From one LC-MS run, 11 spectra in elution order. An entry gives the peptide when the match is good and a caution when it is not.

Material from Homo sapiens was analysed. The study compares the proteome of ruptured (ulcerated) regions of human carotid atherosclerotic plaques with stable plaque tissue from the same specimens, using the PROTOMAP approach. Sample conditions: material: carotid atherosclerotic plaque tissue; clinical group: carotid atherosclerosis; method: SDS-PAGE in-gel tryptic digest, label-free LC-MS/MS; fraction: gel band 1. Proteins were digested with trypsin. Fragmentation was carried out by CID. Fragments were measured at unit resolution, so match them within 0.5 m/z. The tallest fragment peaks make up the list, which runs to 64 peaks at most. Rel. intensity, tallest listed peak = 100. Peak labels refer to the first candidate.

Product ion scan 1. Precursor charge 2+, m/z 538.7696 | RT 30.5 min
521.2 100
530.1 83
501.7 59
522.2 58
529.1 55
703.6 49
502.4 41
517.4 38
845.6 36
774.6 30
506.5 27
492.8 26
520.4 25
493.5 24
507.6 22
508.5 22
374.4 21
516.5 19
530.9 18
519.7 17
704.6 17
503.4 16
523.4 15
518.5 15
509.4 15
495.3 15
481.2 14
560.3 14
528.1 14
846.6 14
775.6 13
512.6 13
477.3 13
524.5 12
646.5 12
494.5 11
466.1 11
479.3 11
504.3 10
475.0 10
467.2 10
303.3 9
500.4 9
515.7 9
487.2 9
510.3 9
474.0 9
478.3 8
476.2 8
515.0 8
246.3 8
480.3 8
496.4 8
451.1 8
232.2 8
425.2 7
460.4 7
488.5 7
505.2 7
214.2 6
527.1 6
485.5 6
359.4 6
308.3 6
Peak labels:
530.1  parent-H2O²⁺
703.6  y7
517.4  y5
845.6  y9
774.6  y8
374.4  b4
704.6  y7 M+1
518.5  y5 M+1
560.3  b6
846.6  y9 M+1
775.6  y8 M+1
646.5  y6
303.3  b3
500.4  y5-NH3
246.3  y2
232.2  b2
460.4  y4
214.2  b2-H2O
359.4  y3
Peptide call: [Carbamidomethyl]-SSAAGEGTLAR (0.55); alternatively another sequence or form (0.45)

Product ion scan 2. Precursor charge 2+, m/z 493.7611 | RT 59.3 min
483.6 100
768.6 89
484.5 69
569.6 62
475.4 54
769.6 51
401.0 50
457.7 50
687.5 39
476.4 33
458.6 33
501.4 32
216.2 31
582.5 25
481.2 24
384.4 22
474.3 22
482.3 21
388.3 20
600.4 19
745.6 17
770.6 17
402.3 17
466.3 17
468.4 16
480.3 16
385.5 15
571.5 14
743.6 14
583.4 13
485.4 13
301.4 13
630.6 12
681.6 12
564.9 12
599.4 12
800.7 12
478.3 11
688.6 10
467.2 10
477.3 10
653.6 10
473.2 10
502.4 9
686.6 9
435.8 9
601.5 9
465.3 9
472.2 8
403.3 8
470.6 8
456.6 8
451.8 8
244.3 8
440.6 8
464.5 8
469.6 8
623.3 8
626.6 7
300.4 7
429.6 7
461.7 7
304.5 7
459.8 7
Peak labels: none made
Peptide call: no confident match

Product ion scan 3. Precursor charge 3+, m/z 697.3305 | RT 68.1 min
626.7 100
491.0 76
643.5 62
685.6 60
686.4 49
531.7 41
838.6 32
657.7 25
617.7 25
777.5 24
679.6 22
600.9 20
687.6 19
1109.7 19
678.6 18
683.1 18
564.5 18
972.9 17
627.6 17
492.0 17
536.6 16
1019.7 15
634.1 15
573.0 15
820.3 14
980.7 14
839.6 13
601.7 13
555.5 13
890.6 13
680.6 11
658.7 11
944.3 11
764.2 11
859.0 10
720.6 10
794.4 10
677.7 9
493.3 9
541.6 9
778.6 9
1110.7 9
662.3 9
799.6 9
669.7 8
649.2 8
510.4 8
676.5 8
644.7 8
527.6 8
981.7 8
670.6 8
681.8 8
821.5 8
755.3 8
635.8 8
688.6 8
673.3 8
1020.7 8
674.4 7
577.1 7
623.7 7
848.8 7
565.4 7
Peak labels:
657.7  b12²⁺
777.5  y6
600.9  b11²⁺
972.9  b17²⁺
536.6  b10²⁺
1019.7  y8
890.6  y7
778.6  y6 M+1
673.3  y5-NH3
1020.7  y8 M+1
848.8  y14²⁺
Peptide call: IHSGSFQSQVELSND[Carbamidomethyl]QEK (0.15); alternatively IHSGSFQSQVELSNDQE[Carbamidomethyl]K (0.10); alternatively another sequence or form (0.75)
The peaks do not settle the modification site.

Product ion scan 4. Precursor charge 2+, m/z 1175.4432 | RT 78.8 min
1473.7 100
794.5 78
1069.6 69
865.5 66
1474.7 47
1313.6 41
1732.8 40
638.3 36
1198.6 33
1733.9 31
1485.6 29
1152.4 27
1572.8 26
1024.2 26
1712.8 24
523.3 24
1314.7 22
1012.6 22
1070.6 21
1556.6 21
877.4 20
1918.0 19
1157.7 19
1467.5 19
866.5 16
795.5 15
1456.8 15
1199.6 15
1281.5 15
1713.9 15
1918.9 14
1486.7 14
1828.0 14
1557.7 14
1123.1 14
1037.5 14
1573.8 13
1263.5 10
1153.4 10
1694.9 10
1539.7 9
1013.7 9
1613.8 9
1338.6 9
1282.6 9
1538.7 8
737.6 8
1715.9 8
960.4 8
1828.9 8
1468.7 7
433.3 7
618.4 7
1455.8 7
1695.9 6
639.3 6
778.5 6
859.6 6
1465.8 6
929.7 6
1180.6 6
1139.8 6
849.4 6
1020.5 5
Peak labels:
1473.7  y13
794.5  y7
1069.6  y10
865.5  y8
1474.7  y13 M+1
1313.6  y12
1732.8  y15
638.3  y5
1198.6  y11
1733.9  y15 M+1
1485.6  b12
1152.4  b9
1572.8  y14
1024.2  y18²⁺
1712.8  b15
523.3  y4
1314.7  y12 M+1
1012.6  y9
1070.6  y10 M+1
1556.6  b13
877.4  b7
1918.0  y17
866.5  y8 M+1
795.5  y7 M+1
1199.6  y11 M+1
1281.5  b10
1713.9  b15 M+1
1918.9  y17 M+1
1486.7  b12 M+1
1557.7  b13 M+1
1037.5  b8
1573.8  y14 M+1
1263.5  b10-H2O
1153.4  b9 M+1
1539.7  b13-NH3
1013.7  y9 M+1
1613.8  b14
1338.6  b11
1282.6  b10 M+1
1538.7  b13-H2O
737.6  y6 or y13²⁺
1715.9  y15-NH3
433.3  b3
618.4  b5
1455.8  y13-H2O
639.3  y5 M+1
778.5  b6
859.6  b7-H2O
1180.6  y11-H2O
849.4  a7
1020.5  b8-NH3
Peptide call: C[Carbamidomethyl]E[Methyl]EGQC[Carbamidomethyl]VC[Carbamidomethyl]DEGFAGVDC[Carbamidomethyl]SEK (0.60); alternatively C[Carbamidomethyl]EE[Methyl]GQC[Carbamidomethyl]VC[Carbamidomethyl]DEGFAGVDC[Carbamidomethyl]SEK (0.30)
The peaks do not settle the modification site.
Protein: Tenascin (TNC, P24821)

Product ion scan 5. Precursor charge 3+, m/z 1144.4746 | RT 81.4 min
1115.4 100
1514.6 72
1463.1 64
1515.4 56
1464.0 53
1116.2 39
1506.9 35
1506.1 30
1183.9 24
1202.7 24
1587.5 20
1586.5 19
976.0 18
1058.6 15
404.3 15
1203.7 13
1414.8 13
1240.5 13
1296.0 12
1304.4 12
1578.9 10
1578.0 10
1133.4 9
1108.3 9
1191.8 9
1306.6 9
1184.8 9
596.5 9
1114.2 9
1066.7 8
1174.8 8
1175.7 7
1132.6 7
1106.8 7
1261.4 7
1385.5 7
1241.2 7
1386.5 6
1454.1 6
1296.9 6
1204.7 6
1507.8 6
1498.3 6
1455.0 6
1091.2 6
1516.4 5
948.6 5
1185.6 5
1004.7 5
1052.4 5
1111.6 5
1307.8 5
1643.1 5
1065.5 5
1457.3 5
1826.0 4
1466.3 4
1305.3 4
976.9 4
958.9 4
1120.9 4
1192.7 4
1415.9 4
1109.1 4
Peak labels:
1115.4  y18²⁺
1514.6  b25²⁺
1463.1  y24²⁺
1506.9  y25²⁺
1183.9  y19²⁺
1202.7  b10
1586.5  y26²⁺ or b14
976.0  y24³⁺
404.3  y3
1203.7  b10 M+1
1414.8  y23²⁺
1240.5  y20²⁺
1296.0  y21-H2O²⁺ or y21-NH3²⁺
1304.4  y21²⁺
1578.0  y26-H2O²⁺
1191.8  y9
1306.6  y10
596.5  y9²⁺
948.6  y7
1307.8  y10 M+1
1065.5  b9
1457.3  b24²⁺
958.9  y15²⁺
1120.9  b19²⁺
1192.7  y9 M+1
Peptide call: C[Carbamidomethyl]VC[Carbamidomethyl]SPGYQLHPSQ[Deamidated]AYC[Carbamidomethyl]TDDNEC[Carbamidomethyl]LRDPC[Carbamidomethyl]K (0.75); alternatively C[Carbamidomethyl]VC[Carbamidomethyl]SPGYQLHPSQAYC[Carbamidomethyl]TDDN[Deamidated]EC[Carbamidomethyl]LRDPC[Carbamidomethyl]K (0.10); alternatively another sequence or form (0.15)
The peaks do not settle the modification site.
Protein: Latent-transforming growth factor beta-binding protein 2 (LTBP2, Q14767)

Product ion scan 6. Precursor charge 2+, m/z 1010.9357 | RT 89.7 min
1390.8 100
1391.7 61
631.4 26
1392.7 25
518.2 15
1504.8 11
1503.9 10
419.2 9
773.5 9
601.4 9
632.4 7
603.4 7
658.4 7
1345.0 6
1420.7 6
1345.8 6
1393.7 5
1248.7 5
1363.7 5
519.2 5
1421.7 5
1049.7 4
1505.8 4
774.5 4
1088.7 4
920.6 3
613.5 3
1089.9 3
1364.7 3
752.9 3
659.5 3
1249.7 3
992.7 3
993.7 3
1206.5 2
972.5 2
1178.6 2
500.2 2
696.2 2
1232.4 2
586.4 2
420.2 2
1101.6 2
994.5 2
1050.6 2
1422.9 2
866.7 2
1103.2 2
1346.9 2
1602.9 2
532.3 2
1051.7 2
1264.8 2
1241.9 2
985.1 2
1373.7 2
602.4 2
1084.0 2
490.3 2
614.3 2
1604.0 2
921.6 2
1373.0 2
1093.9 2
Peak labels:
1390.8  y11
1391.7  y11 M+1
631.4  b5
518.2  b4
1504.8  y12 M+1
1503.9  y12
419.2  b3
773.5  y6
601.4  y5
632.4  b5 M+1
603.4  a5
1420.7  b11
1248.7  b10
519.2  b4 M+1
1421.7  b11 M+1
1049.7  y8
774.5  y6 M+1
920.6  y7
613.5  b5-H2O
1249.7  b10 M+1
972.5  b8
1178.6  y9
500.2  b4-H2O
696.2  y11²⁺
420.2  b3 M+1
1101.6  b9
1050.6  y8 M+1
866.7  y14²⁺
602.4  y5 M+1
921.6  y7 M+1
Peptide call: C[Carbamidomethyl]EEVIPDEEFD[Carbamidomethyl]PQNSR (0.50); alternatively another sequence or form (0.50)

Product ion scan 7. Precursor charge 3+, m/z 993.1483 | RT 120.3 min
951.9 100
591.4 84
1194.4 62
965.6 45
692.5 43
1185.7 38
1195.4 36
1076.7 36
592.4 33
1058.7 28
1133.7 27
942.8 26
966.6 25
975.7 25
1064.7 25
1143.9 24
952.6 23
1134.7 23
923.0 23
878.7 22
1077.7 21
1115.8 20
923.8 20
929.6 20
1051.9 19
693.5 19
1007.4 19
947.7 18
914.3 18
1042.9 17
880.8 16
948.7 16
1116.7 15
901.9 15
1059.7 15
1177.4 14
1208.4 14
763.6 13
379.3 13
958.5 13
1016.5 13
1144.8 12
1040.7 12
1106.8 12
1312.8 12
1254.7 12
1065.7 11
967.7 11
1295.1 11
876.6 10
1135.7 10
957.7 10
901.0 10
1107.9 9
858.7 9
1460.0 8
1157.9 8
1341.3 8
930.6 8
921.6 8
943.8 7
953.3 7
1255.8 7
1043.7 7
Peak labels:
951.9  y17²⁺
591.4  y5
1194.4  b23²⁺
965.6  y9
692.5  y6
1076.7  b11
592.4  y5 M+1
1058.7  b11-H2O
942.8  y17-H2O²⁺
966.6  y9 M+1
1064.7  y10
1143.9  b22²⁺
878.7  y8
1077.7  b11 M+1
929.6  b10-H2O
1051.9  y19²⁺
693.5  y6 M+1
947.7  b10
1059.7  b11-H2O M+1
763.6  y7
379.3  y3
1016.5  y18²⁺
1065.7  y10 M+1
876.6  b9
957.7  b18²⁺
901.0  b17²⁺
1157.9  y21-H2O²⁺
930.6  b10-H2O M+1
Peptide call: TISATATTEAEPE[Carbamidomethyl]VDNLLVSDATPDGFR (0.15); alternatively TISATATTEAEPEVD[Carbamidomethyl]NLLVSDATPDGFR (0.15); alternatively another sequence or form (0.70)
The peaks do not settle the modification site.

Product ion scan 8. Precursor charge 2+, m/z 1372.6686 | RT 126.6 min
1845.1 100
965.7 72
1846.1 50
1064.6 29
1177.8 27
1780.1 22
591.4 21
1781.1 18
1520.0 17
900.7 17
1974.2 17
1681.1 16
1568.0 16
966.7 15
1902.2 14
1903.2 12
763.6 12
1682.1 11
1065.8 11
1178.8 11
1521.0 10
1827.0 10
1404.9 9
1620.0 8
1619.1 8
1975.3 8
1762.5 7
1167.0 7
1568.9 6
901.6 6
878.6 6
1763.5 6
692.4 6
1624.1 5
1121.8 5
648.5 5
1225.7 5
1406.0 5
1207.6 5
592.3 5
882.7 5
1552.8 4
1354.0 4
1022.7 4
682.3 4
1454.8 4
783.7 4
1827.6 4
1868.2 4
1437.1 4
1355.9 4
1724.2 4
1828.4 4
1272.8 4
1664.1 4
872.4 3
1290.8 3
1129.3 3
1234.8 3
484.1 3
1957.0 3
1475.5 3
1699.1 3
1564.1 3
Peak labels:
1845.1  y17
965.7  y9
1846.1  y17 M+1
1064.6  y10
1177.8  y11
1780.1  b16
591.4  y5
1781.1  b16 M+1
1520.0  y14
900.7  b8
1974.2  y18
1681.1  b15
1568.0  b14
966.7  y9 M+1
763.6  y7
1682.1  b15 M+1
1065.8  y10 M+1
1178.8  y11 M+1
1521.0  y14 M+1
1404.9  y13
1620.0  y15 M+1
1619.1  y15
1975.3  y18 M+1
1167.0  y21²⁺
1568.9  b14 M+1
901.6  b8 M+1
878.6  y8
692.4  y6
1225.7  b11
1406.0  y13 M+1
592.3  y5 M+1
882.7  b8-H2O
1454.8  b13
1664.1  b15-NH3
1290.8  y12
Peptide call: AEIVTE[Carbamidomethyl]AEPEVDNLLVSDATPDGFR (0.35); alternatively [Carbamidomethyl]-AEIVTEAEPEVDNLLVSDATPDGFR (0.20); alternatively AE[Carbamidomethyl]IVTEAEPEVDNLLVSDATPDGFR (0.15); alternatively another sequence or form (0.30)
The peaks do not settle the modification site.

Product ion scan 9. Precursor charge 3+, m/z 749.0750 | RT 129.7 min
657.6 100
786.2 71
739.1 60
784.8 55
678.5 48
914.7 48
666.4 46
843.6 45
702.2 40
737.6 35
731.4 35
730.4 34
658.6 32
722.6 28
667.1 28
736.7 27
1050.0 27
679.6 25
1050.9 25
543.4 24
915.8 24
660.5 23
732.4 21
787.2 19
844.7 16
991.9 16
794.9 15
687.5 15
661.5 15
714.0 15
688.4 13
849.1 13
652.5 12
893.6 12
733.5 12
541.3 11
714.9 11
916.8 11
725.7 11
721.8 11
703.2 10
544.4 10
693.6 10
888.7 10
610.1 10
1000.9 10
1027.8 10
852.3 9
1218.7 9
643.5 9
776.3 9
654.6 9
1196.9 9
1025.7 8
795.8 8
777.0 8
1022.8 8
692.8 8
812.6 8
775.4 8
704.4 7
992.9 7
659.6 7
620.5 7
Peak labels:
657.6  y6
786.2  b15-H2O²⁺
784.8  y15²⁺
678.5  b6
914.7  y9
666.4  b12²⁺
843.6  y8
702.2  b13²⁺
658.6  y6 M+1
543.4  y5
915.8  y9 M+1
844.7  y8 M+1
544.4  y5 M+1
888.7  b8
610.1  b11²⁺
1000.9  b19²⁺
1027.8  y10
852.3  b16²⁺
1218.7  b11
775.4  b7
Peptide call: QSTFTLPLSN[Deamidated]QLASVNPSLVK (0.60); alternatively QSTFTLPLSNQ[Deamidated]LASVNPSLVK (0.20); alternatively another sequence or form (0.20)
The peaks do not settle the modification site.
Protein: Latent-transforming growth factor beta-binding protein 2 (LTBP2, Q14767)

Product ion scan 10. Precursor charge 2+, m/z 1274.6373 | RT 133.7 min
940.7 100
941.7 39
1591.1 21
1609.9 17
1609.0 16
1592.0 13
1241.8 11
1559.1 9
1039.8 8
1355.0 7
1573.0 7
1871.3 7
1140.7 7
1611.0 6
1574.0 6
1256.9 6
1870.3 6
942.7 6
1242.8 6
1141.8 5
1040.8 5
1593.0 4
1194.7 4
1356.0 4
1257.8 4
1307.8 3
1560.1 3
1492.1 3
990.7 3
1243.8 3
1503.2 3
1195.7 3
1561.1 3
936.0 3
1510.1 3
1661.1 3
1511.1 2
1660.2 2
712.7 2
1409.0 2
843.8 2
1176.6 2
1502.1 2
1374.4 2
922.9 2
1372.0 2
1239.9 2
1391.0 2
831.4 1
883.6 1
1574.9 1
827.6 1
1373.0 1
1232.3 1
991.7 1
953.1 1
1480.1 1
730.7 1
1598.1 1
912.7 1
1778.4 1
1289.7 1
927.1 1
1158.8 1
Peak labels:
940.7  y8
941.7  y8 M+1
1591.1  b15-H2O
1609.9  b15 M+1
1609.0  b15
1592.0  b15-H2O M+1
1241.8  y11
1559.1  y14
1039.8  y9
1355.0  y12
1871.3  y17 M+1
1140.7  y10
1870.3  y17
1242.8  y11 M+1
1141.8  y10 M+1
1040.8  y9 M+1
1194.7  b11
1356.0  y12 M+1
1307.8  b12
1560.1  y14 M+1
1492.1  b14-H2O
990.7  b9
1195.7  b11 M+1
1510.1  b14
1661.1  y15 M+1
1511.1  b14 M+1
1660.2  y15
991.7  b9 M+1
Peptide call: GFEESEPLTGFLTTVPD[Carbamidomethyl]GPTQLR (0.35); alternatively another sequence or form (0.65)

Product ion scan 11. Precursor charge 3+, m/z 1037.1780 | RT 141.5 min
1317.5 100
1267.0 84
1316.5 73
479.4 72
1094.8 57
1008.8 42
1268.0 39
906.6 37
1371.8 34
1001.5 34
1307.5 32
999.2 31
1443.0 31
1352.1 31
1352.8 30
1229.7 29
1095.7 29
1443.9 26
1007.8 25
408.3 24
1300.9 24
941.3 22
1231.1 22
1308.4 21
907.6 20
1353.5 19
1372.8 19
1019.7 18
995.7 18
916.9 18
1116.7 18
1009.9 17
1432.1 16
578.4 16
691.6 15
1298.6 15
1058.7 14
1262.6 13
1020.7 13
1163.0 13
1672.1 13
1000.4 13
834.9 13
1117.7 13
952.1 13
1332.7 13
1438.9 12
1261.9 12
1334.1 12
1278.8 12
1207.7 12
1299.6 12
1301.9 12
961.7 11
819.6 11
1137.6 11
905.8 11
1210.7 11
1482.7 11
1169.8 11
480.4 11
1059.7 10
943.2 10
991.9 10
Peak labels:
1267.0  b24²⁺
1316.5  b25²⁺
479.4  y4
1094.8  y10
1008.8  b19²⁺
906.6  y8
1371.8  b13
1307.5  b25-H2O²⁺
1443.0  b14
1352.1  b26²⁺
1229.7  b11
1095.7  y10 M+1
1443.9  b14 M+1
408.3  y3
1300.9  b12
941.3  y18²⁺
907.6  y8 M+1
1372.8  b13 M+1
916.9  b17²⁺
1116.7  b10
1432.1  b27²⁺ or y27-NH3²⁺
578.4  y5
691.6  y6
834.9  y15²⁺
1117.7  b10 M+1
952.1  b18²⁺
1438.9  y13
1261.9  y12-NH3
1278.8  y12
1207.7  y11
1301.9  b12 M+1
819.6  y7
905.8  y17²⁺
480.4  y4 M+1
943.2  b18-H2O²⁺
Peptide call: TED[Carbamidomethyl]SGLQTQVIAAATQC[Carbamidomethyl]ALSTSQLVAC[Carbamidomethyl]TK (0.35); alternatively TE[Carbamidomethyl]DSGLQTQVIAAATQC[Carbamidomethyl]ALSTSQLVAC[Carbamidomethyl]TK (0.30); alternatively another sequence or form (0.35)
The peaks do not settle the modification site.